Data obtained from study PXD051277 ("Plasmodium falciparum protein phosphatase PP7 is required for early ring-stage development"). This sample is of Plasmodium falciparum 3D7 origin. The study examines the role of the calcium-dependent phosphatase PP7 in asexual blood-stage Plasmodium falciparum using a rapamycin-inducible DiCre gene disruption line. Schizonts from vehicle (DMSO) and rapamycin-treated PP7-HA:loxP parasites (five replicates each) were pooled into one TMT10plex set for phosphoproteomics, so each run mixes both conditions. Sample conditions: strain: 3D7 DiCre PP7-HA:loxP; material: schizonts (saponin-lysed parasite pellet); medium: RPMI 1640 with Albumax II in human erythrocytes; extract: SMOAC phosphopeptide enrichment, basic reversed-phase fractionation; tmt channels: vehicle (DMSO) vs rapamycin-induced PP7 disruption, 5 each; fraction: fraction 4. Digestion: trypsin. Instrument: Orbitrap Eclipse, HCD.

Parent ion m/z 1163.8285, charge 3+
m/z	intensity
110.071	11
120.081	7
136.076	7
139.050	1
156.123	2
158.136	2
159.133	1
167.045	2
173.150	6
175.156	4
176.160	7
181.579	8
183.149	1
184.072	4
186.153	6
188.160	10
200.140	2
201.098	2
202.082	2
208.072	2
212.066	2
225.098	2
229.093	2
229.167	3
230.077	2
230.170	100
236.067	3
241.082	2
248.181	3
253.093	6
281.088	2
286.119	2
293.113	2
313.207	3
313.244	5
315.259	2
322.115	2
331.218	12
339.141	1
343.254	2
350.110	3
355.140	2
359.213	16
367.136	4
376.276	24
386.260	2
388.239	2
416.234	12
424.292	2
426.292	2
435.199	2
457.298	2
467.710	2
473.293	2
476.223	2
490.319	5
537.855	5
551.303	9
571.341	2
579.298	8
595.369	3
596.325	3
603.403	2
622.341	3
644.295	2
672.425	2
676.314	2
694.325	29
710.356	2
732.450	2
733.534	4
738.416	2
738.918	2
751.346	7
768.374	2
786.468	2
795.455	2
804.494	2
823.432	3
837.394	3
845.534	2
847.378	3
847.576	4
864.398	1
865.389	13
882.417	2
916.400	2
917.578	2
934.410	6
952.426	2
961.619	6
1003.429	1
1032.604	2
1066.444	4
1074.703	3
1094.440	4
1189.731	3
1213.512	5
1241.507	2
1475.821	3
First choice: (+229.16)-EGYDGNS(+79.97)C(+57.02)FS(+79.97)S(+79.97)NNIGNDDINNK(+229.16)K(+229.16), probability 90%
Modifications: a TMT 6/10/11-plex tag on the N-terminus, phosphorylation on S7, carbamidomethylation on C8, phosphorylation on S10, phosphorylation on S11, a TMT 6/10/11-plex tag on K22 and a TMT 6/10/11-plex tag on K23
Monoisotopic mass: 3488.4603 Da
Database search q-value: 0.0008
Taxon: Plasmodium falciparum
Measured neutral mass: 3488.464 Da
Order not fixed by the main ion series: S7-I14, G15-D17
Peak identities: 120.081: imm. F | 136.076: imm. Y | 230.170: intact tag | 331.218: a_1 | 359.213: b_1 | 376.276: y_1 | 388.239: a_2 | 416.234: b_2 | 424.292: y_3 2+ | 537.855: y_5 2+ | 551.303: a_3 | 579.298: b_3 | 595.369: y_6 2+ | 676.314: b_4-H2O | 694.325: b_4 | 733.534: y_2 | 738.416: y_9 2+ | 738.918: y_9 2+ 13C | 751.346: b_5 | 837.394: a_6 | 847.378: b_6-H2O | 847.576: y_3 | 865.389: b_6 | 934.410: b_7-H3PO4 | 961.619: y_4 | 1074.703: y_5 | 1094.440: b_8-H3PO4 | 1189.731: y_6 | 1241.507: b_9-H3PO4 | 1475.821: y_9